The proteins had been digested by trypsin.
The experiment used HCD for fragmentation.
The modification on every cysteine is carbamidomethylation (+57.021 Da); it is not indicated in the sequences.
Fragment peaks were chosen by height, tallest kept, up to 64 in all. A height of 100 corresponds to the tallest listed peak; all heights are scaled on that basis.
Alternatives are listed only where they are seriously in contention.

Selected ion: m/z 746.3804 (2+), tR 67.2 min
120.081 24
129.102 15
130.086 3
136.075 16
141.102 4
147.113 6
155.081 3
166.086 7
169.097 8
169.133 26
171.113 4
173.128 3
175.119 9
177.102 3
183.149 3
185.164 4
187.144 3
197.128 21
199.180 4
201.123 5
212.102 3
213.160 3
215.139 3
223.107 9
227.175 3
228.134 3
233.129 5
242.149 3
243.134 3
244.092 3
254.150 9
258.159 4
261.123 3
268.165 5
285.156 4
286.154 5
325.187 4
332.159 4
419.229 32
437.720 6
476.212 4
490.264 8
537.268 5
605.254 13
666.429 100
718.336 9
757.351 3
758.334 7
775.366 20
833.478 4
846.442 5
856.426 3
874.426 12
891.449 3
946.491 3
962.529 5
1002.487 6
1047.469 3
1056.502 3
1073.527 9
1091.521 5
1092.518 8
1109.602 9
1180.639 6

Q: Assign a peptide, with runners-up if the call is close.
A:
  AFEQELGVQAPVGF	0.99

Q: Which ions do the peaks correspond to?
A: immonium F at 120.081, y1+ at 166.086, y2+ at 223.107, internal-PVG at 254.150, internal-APV at 268.165, internal-GVQ at 285.156, internal-APVG at 325.187, y4+ at 419.229, b4+ at 476.212, y5+ at 490.264, b5+ at 605.254, b6+ at 718.336, b7-H2O+ at 757.351, b7-NH3+ at 758.334, b7+ at 775.366, b8-H2O+ at 856.426, b8+ at 874.426, b9+ at 1002.487, b10-NH3+ at 1056.502, b10+ at 1073.527